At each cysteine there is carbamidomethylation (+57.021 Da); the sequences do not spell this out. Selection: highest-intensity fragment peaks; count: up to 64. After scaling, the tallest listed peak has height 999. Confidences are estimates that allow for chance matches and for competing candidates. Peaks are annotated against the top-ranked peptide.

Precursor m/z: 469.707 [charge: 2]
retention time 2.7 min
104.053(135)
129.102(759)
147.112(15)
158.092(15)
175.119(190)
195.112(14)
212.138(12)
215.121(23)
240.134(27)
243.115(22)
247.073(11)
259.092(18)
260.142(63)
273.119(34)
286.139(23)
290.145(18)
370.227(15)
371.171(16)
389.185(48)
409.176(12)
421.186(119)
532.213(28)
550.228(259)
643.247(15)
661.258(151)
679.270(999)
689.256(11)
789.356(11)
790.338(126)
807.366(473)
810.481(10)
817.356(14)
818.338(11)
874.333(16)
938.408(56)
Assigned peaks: y1 = 175.119, y2 = 290.145, y3 = 421.186, y4 = 550.228, y5 = 679.270, y6 = 807.366, b2 = 260.142, b3 = 389.185, y1-17 = 158.092, y2-17 = 273.119, y4-18 = 532.213, y5-18 = 661.258, y6-18 = 789.356, y6-17 = 790.338, b2-17 = 243.115, b3-18 = 371.171, parent = 938.408, MD internal = 247.073, EE internal = 259.092, imm M = 104.053
Best candidate: MKEEMDR (firm, 99%)
Modifications: none; Formula: C36H63N11O14S2; Theoretical neutral mass: 937.3997 Da; Backbone bonds with an ion: 6 of 6; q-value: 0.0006; Stretches of unproven order: none

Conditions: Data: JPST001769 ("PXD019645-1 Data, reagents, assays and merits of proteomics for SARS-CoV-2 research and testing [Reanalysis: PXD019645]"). Enzyme used for proteolysis: trypsin. Acquisition was done on Orbitrap Fusion Lumos.